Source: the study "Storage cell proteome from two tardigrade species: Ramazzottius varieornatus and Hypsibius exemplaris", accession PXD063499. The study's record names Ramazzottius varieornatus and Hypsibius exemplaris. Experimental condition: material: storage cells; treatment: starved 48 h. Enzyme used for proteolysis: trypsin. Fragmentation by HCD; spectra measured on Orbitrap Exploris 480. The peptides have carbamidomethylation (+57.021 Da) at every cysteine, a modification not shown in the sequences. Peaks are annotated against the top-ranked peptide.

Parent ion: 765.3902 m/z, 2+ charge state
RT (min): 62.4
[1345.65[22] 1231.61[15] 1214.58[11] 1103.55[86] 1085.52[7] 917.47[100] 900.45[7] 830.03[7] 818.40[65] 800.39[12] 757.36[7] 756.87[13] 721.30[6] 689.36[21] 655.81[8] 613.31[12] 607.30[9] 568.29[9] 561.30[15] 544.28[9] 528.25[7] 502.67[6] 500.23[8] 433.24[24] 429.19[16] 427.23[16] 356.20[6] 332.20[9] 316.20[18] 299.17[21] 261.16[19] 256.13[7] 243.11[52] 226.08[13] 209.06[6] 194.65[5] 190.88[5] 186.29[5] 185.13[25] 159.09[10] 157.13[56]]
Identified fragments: {"y2+ +NK": 261.16, "y3+ +A": 332.20, "y4+ +T": 433.24, "y5+ +Q": 561.30, "y6+ +Q": 689.36, "y7+ +E": 818.40, "y8+ +V": 917.47, "y9+ +W": 1103.55, "y10+ +Q": 1231.61, "y11+ +N": 1345.65, "b2+ +AI": 185.13, "b3+ +N": 299.17, "b4+ +Q": 427.23, "b5+ +W": 613.31, "y5-NH3+": 544.28, "y7-H2O+": 800.39, "y8-NH3+": 900.45, "y10-NH3+": 1214.58, "y10-H2O++": 607.30, "a2+": 157.13, "prec-NH3++": 756.87, "internal NQ": 243.11, "internal NQW": 429.19, "internal NQWV": 528.25, "immonium W": 159.09}
Sequences that fit: {"AINQWVEQQTANK": "99%"}
Modifications: none
Elemental formula: C66H104N20O22
Calculated mass: 1528.7634 Da
Error: +1.6 ppm
Bonds covered: 10 of 12
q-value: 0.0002
Protein: Serpin domain-containing protein (RvY_04665-1, A0A1D1V2B4)
Position in protein: 142-154
Taxon: Ramazzottius varieornatus
Precursor neutral mass: 1528.766 Da